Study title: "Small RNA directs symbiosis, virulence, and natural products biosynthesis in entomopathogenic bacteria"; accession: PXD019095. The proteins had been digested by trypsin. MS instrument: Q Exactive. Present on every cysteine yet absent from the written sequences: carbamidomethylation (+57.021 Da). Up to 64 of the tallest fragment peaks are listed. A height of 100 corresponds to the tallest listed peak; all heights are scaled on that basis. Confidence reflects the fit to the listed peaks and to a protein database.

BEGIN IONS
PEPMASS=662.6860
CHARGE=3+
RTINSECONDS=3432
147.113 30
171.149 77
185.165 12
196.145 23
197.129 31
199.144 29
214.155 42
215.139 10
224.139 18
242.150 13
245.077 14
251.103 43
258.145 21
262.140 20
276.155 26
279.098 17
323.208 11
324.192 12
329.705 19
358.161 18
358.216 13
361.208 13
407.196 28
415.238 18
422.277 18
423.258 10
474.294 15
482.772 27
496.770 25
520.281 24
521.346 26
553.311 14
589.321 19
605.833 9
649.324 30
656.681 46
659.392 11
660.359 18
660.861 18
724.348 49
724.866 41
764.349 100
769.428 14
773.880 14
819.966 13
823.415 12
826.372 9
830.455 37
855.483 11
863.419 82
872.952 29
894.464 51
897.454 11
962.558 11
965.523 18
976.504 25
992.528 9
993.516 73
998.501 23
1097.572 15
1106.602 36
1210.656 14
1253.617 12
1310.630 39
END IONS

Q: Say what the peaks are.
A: y1 +K 147.11, y2 +E 276.16, y3 +M 407.20, y4 +L 520.28, y5 +E 649.32, y6 +D 764.35, y7 +V 863.42, y8 +L 976.50, y11 +GGY 1253.62, y12 +G 1310.63, y13^2 +H 724.35, y14^2 +V 773.88, y15^2 +V 823.42, y16^2 +V 872.95, b2 +QL 242.15, y2-H2O 258.15, b2-H2O 224.14, b3-H2O 323.21, b3-NH3 324.19, b4-H2O 422.28, b4-NH3 423.26, b5-H2O 521.35, b6-NH3 659.39, b6-H2O^2 329.71, b7-H2O^2 358.22, b9-NH3 830.46, b9-H2O^2 415.24, b10-H2O 992.53, b10-NH3 993.52, b10-H2O^2 496.77, b11-NH3 1106.60, b11-H2O^2 553.31, b13-H2O^2 660.36, a2 214.16, precursor-H2O^3 656.68, internal VV-CO 171.15, internal VV 199.14, internal DE 245.08, internal DEL 358.16, b13-H2O^2 13C 660.86

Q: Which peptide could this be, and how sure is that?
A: QLVVVHGGGYLVDELMEK (prob. 99%)

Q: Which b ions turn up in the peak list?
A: b2.